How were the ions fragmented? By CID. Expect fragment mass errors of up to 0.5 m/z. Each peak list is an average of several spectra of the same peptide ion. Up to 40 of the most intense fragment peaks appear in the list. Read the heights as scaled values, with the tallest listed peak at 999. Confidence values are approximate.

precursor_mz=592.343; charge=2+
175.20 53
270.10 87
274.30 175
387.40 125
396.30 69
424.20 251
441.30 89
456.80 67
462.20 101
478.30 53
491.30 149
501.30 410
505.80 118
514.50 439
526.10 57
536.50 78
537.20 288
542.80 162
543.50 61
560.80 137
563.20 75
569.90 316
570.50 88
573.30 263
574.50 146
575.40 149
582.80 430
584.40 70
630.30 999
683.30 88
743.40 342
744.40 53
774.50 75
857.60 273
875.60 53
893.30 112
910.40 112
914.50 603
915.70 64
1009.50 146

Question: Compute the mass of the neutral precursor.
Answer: It is 1182.671 Da, since (m/z − 1.00728) × 2 gives that value.

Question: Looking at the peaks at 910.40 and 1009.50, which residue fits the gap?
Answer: The observed gap, 99.10, agrees with the residue mass of valine (V), 99.07.

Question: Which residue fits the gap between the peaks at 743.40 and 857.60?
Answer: The distance between the peaks is 114.20, which fits the residue mass of asparagine (N), 114.04.

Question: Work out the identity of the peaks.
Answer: y1 175.20, y2 274.30, y3 387.40, y4 501.30, y5 630.30, y6 743.40, y7 857.60, y8 914.50, y9^2+ 514.50, y10^2+ 542.80, b3 270.10, b5 441.30, b7 683.30, b9 910.40, b10 1009.50, b5-NH3 424.20, b6-H2O 536.50, b6-NH3 537.20, y6 iso1 744.40

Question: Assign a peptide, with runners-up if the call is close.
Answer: VGLGNLENIVR
Match probability: 99%